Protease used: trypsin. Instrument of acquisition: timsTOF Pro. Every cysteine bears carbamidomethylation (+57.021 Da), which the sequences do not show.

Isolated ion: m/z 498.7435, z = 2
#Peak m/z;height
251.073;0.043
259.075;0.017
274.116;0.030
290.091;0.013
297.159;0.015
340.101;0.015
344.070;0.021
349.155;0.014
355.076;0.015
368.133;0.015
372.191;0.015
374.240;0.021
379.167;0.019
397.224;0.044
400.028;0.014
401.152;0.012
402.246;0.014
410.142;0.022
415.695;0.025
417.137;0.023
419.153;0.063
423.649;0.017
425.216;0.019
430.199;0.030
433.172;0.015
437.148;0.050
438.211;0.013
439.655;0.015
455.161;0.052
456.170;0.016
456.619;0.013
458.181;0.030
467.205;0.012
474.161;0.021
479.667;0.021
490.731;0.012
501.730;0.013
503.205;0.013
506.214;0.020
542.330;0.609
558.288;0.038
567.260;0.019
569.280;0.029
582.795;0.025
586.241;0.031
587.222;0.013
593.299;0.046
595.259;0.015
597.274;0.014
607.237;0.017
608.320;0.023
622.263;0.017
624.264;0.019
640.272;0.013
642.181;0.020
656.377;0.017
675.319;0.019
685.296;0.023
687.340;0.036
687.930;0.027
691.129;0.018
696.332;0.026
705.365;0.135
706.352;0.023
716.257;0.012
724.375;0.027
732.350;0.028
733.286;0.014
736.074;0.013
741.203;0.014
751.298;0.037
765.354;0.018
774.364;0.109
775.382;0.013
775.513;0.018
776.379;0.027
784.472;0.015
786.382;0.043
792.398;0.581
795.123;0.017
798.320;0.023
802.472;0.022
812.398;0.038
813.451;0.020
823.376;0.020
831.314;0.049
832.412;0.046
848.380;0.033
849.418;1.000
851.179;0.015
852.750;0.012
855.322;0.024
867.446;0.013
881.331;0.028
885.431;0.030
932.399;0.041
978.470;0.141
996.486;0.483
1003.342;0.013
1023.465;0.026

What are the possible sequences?
FGSM(+31.99)PAQVK
Assignment confidence: highly likely

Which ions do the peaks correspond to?
251.073 -> int SM(+31.99), 274.116 -> b3-H2O, 297.159 -> int PAQ, 374.240 -> y3, 425.216 -> y8(2+), 437.148 -> b4-H2O, 455.161 -> b4, 542.330 -> y5, 705.365 -> y6, 733.286 -> b7-H2O, 751.298 -> b7, 792.398 -> y7, 849.418 -> y8, 996.486 -> parent